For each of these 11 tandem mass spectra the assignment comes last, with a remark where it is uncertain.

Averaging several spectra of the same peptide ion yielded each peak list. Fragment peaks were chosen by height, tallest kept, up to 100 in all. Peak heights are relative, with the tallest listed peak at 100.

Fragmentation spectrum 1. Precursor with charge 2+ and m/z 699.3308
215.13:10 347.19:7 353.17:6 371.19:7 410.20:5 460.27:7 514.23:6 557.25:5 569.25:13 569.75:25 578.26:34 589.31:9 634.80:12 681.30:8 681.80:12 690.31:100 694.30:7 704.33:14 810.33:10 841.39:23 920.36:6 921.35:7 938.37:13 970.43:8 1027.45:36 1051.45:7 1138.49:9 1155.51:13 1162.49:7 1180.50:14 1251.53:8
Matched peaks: 347.19: y(3) +EAK; 460.27: y(4) +L; 589.31: y(5) +E; 704.33: y(6) +D; 841.39: y(7) +H; 970.43: y(8) +E; 1027.45: y(9) +G; 514.23: y(9)++; 1155.51: y(10) +Q; 578.26: y(10)++; 634.80: y(11)++ +I; 371.19: b(3) +EIQ; 557.25: b(5) +GE; 694.30: b(6) +H; 938.37: b(8) +DE; 1051.45: b(9) +L; 1180.50: b(10) +E; 1251.53: b(11) +A; 1138.49: y(10)-NH3; 569.25: y(10)-H2O++; 569.75: y(10)-NH3++; 353.17: b(3)-H2O; 410.20: b(4)-H2O; 920.36: b(8)-H2O; 921.35: b(8)-NH3; 1162.49: b(10)-H2O; 215.13: a(2); 690.31: precursor-H2O++
Interpretation: EIQGEHDELEAK (very high, 99%)
PTMs: none | Molecular formula: C58H92N16O24 | Bond coverage: 11 of 11

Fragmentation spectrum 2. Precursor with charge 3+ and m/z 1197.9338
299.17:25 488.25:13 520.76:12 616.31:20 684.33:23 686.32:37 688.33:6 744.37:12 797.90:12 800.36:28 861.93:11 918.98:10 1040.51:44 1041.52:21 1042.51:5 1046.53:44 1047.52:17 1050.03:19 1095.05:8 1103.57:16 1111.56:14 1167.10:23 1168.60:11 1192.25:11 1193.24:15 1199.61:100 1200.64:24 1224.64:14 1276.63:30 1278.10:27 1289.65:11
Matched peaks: 488.25: y(4); 616.31: y(5) +Q; 744.37: y(6) +Q; 1040.51: y(9) +PQA; 520.76: y(9)++; 1111.56: y(10) +A; 684.33: y(12)++ +QQ; 797.90: y(14)++ +VQ; 861.93: y(15)++ +Q; 1046.53: y(18)++ +QQL; 1167.10: y(20)++ +QI; 299.17: b(3) +GLQ; 686.32: b(6) +QQM; 800.36: b(7) +N; 1192.25: precursor-NH3+++; 1041.52: y(9) iso1; 1042.51: y(9) iso2
Interpretation: GLQQQMNSQMLQIQQLQVQQQAPQAQQQGQR (high, 90%)
PTMs: none | Molecular formula: C147H247N51O50S2 | Bond coverage: 13 of 30

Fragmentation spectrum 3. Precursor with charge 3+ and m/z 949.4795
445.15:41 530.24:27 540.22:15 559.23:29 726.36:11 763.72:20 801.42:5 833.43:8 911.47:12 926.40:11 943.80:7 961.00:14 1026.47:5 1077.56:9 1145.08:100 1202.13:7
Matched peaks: 726.36: y(13)++; 833.43: y(15)++ +IT; 911.47: y(17)++ +GV; 961.00: y(18)++ +V; 1145.08: y(22)++; 445.15: b(4); 926.40: b(9); 540.22: b(5)-H2O; 943.80: precursor-NH3+++
Interpretation: GEEEIPDGVVGVITPDMPDVLSHVSVR (low, 60%); or anything else (low, 40%)

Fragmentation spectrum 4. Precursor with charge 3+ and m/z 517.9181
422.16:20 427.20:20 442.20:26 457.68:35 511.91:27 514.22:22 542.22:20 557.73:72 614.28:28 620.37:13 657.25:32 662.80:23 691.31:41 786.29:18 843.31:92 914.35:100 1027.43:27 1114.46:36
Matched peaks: 427.20: y(3) +HDR; 542.22: y(4) +D; 657.25: y(5) +D; 786.29: y(6) +E; 843.31: y(7) +G; 422.16: y(7)++; 914.35: y(8) +A; 457.68: y(8)++; 1027.43: y(9) +L; 514.22: y(9)++; 1114.46: y(10) +S; 557.73: y(10)++; 614.28: y(11)++ +I; 662.80: y(12)++ +P; 442.20: y(12)+++; 691.31: y(13)++ +G; 620.37: b(7)-H2O; 511.91: precursor-H2O+++
Interpretation: GLGPISLAGEDDHDR (very high, 99%)
PTMs: none | Molecular formula: C64H102N20O25 | Bond coverage: 11 of 14

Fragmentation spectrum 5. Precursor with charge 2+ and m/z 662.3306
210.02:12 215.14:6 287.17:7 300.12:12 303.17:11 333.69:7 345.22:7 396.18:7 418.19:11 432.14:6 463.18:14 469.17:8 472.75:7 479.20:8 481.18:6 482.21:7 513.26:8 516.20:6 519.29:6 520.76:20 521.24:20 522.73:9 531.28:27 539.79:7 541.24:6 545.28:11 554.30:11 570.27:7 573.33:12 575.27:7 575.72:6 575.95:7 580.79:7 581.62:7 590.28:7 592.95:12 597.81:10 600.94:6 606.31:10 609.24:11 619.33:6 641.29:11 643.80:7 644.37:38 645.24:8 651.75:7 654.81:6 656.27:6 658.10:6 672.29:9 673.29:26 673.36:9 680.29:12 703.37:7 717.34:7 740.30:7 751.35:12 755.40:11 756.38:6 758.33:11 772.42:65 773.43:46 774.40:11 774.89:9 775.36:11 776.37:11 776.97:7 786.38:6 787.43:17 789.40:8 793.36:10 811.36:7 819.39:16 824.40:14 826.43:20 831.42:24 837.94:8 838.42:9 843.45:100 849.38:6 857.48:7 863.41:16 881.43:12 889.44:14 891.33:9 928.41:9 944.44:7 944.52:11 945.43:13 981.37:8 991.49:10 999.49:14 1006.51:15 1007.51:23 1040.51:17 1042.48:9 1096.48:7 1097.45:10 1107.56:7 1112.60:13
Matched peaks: 303.17: y(3) +AGR; 418.19: y(4) +D; 531.28: y(5) +I; 644.37: y(6) +L; 772.42: y(7) +Q; 843.45: y(8) +A; 1006.51: y(9) +Y; 1107.56: y(10) +T; 554.30: y(10)++; 597.81: y(11)++ +S; 481.18: b(4); 680.29: b(6) +AQ; 793.36: b(7) +L; 513.26: y(5)-H2O; 755.40: y(7)-NH3; 826.43: y(8)-NH3; 545.28: y(10)-H2O++; 300.12: b(3)-H2O; 463.18: b(4)-H2O; 775.36: b(7)-H2O; 773.43: y(7) iso1
Interpretation: ESTYAQLIDAGR (very high, 99%)
PTMs: none | Molecular formula: C56H90N16O21 | Bond coverage: 9 of 11

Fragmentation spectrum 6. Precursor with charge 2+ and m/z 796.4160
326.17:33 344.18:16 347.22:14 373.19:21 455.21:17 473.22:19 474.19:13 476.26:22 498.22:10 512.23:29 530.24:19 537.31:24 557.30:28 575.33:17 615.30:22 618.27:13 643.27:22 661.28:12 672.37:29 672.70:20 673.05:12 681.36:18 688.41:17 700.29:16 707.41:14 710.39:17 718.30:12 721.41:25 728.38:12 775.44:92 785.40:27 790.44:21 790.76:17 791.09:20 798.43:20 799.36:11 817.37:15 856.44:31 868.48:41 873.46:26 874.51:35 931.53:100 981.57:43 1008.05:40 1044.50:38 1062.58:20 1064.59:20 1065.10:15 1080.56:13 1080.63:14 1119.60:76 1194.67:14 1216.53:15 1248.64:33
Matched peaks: 347.22: y(3) +SLK; 476.26: y(4) +E; 575.33: y(5) +V; 688.41: y(6) +L; 775.44: y(7) +S; 874.51: y(8) +V; 931.53: y(9) +G; 1062.58: y(10) +M; 1119.60: y(11) +G; 1248.64: y(12) +E; 681.36: y(13)++ +I; 344.18: b(3) +ETI; 473.22: b(4) +E; 530.24: b(5) +G; 661.28: b(6) +M; 718.30: b(7) +G; 817.37: b(8) +V; 326.17: b(3)-H2O; 455.21: b(4)-H2O; 512.23: b(5)-H2O; 643.27: b(6)-H2O; 700.29: b(7)-H2O; 799.36: b(8)-H2O
Interpretation: ETIEGMGVSLVESLK (very high, 99%)
PTMs: none | Molecular formula: C68H118N16O25S | Bond coverage: 11 of 14

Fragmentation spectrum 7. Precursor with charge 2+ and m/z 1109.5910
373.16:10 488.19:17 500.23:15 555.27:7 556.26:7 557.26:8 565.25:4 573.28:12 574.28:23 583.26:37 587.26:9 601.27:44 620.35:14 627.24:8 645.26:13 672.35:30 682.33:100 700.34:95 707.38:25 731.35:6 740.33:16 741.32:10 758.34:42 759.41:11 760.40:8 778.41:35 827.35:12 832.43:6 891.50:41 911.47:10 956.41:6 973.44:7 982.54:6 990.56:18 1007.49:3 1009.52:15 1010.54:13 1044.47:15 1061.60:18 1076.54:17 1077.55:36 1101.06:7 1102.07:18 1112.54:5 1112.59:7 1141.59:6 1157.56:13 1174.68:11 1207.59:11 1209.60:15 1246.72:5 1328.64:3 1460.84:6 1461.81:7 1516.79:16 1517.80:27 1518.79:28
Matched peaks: 620.35: y(6); 707.38: y(7) +S; 778.41: y(8) +A; 891.50: y(9) +L; 990.56: y(10) +V; 1061.60: y(11) +A; 1174.68: y(12) +L; 1460.84: y(15) +SQA; 645.26: b(5); 758.34: b(6) +I; 973.44: b(8) +SQ; 1044.47: b(9) +A; 1157.56: b(10) +L; 760.40: y(8)-H2O; 627.24: b(5)-H2O; 740.33: b(6)-H2O; 741.32: b(6)-NH3; 827.35: b(7)-H2O; 956.41: b(8)-NH3; 1101.06: precursor-NH3++
Interpretation: EQLC[Carbamidomethyl]NISQALAVLASVSSVTK (very high, 99%)
PTMs: carbamidomethylation on C4 | Molecular formula: C94H164N26O33S | Bond coverage: 10 of 20

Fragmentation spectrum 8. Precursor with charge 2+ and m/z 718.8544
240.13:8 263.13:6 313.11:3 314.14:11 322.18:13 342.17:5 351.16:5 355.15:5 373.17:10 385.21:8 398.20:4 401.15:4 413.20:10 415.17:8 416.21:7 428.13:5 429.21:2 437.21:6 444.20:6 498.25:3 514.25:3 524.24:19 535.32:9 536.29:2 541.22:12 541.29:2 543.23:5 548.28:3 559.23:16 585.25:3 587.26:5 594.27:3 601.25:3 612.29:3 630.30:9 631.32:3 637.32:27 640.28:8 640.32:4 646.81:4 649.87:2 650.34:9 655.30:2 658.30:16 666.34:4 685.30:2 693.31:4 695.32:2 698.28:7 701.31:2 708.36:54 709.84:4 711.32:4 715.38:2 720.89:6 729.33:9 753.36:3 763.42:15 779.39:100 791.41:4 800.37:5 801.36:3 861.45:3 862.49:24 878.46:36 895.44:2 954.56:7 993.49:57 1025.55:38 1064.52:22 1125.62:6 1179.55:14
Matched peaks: 322.18: y(2) +FR; 437.21: y(3) +D; 524.24: y(4) +S; 637.32: y(5) +L; 708.36: y(6) +A; 779.39: y(7) +A; 878.46: y(8) +V; 993.49: y(9) +D; 1064.52: y(10) +A; 1179.55: y(11) +D; 646.81: y(12)++ +L; 373.17: b(4); 444.20: b(5) +A; 559.23: b(6) +D; 658.30: b(7) +V; 729.33: b(8) +A; 800.37: b(9) +A; 240.13: b(3)-H2O; 355.15: b(4)-H2O; 541.22: b(6)-H2O; 640.28: b(7)-H2O; 711.32: b(8)-H2O; 895.44: b(10)-H2O; 416.21: a(5); 630.30: a(7); 709.84: precursor-H2O++; 415.17: int(LDAD)
Interpretation: GSLDADVAALSDFR (very high, 99%)
PTMs: none | Molecular formula: C61H97N17O23 | Bond coverage: 11 of 13

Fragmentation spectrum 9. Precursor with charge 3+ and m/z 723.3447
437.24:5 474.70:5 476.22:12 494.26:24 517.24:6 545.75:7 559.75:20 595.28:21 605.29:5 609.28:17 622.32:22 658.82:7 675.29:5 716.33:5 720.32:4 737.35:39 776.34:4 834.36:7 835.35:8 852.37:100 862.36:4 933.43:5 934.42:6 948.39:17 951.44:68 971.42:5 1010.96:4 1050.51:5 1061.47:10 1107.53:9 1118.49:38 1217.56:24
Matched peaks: 437.24: y(3) +YVR; 494.26: y(4) +G; 622.32: y(5) +Q; 737.35: y(6) +D; 852.37: y(7) +D; 951.44: y(8) +V; 476.22: y(8)++; 1050.51: y(9) +V; 1107.53: y(10) +G; 1010.96: y(18)++; 675.29: b(5); 776.34: b(6) +T; 948.39: b(8) +GD; 474.70: b(8)++; 1061.47: b(9) +I; 1118.49: b(10) +G; 559.75: b(10)++; 1217.56: b(11) +V; 609.28: b(11)++; 658.82: b(12)++ +V; 716.33: b(13)++ +D; 605.29: y(5)-NH3; 720.32: y(6)-NH3; 834.36: y(7)-H2O; 835.35: y(7)-NH3; 933.43: y(8)-H2O; 517.24: y(9)-NH3++; 545.75: y(10)-NH3++
Interpretation: FGWFHTGDIGVVDDQGYVR (very high, 99%)
PTMs: none | Molecular formula: C100H138N26O29 | Bond coverage: 12 of 18

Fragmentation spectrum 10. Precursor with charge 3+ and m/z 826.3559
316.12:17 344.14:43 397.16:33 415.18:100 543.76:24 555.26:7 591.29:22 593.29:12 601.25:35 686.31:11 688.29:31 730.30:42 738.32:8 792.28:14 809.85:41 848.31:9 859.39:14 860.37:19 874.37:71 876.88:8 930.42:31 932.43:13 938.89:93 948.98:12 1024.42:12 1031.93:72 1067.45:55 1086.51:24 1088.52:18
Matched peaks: 591.29: y(5); 859.39: y(7) +MH; 930.42: y(8) +A; 1086.51: y(10) +GV; 543.76: y(10)++; 593.29: y(11)++ +V; 686.31: y(13)++ +DA; 809.85: y(15)++ +C[Carbamidomethyl]S; 874.37: y(16)++ +E; 938.89: y(17)++ +E; 1031.93: y(18)++ +W; 1067.45: y(19)++ +A; 344.14: b(3) +EDV; 415.18: b(4) +A; 601.25: b(5) +W; 730.30: b(6) +E; 397.16: b(4)-H2O; 316.12: int(WE)
Interpretation: EDVAWEEC[Carbamidomethyl]SDAVGVAMHADVMR (very high, 99%)
PTMs: carbamidomethylation on C8 | Molecular formula: C102H157N29O37S3 | Bond coverage: 11 of 21

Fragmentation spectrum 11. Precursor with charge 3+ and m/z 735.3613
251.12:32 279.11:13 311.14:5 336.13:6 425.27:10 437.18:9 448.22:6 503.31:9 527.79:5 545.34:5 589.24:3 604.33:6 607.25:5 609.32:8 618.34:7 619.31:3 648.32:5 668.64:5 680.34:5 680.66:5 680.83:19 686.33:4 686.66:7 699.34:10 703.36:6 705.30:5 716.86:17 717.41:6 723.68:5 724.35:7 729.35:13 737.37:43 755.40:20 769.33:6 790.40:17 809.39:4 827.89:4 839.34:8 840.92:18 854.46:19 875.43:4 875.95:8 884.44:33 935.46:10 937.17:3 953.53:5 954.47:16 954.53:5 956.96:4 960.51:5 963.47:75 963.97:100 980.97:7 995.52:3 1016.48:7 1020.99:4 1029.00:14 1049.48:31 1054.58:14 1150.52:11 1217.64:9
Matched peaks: 503.31: y(5); 618.34: y(6) +D; 755.40: y(7) +H; 854.46: y(8) +V; 953.53: y(9) +V; 1054.58: y(10) +T; 527.79: y(10)++; 1217.64: y(11) +Y; 609.32: y(11)++; 716.86: y(13)++ +SQ; 790.40: y(14)++ +F; 840.92: y(15)++ +T; 884.44: y(16)++ +S; 963.47: y(18)++ +GT; 1029.00: y(19)++ +M; 686.33: y(19)+++; 279.11: b(2) +FM; 336.13: b(3) +G; 437.18: b(4) +T; 737.37: y(7)-H2O; 875.43: y(16)-H2O++; 954.47: y(18)-H2O++; 607.25: b(6)-H2O; 251.12: a(2); 729.35: precursor-H2O+++; 686.66: y(19)+++ iso1; 954.53: y(9) iso1; 963.97: y(18)++ iso1
Interpretation: FMGTSTFSQYTVVHDVSVAK (very high, 99%)
PTMs: none | Molecular formula: C99H150N24O31S | Bond coverage: 14 of 19 | Taxon: Zea mays

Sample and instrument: Sample species: Zea mays. These are CID spectra.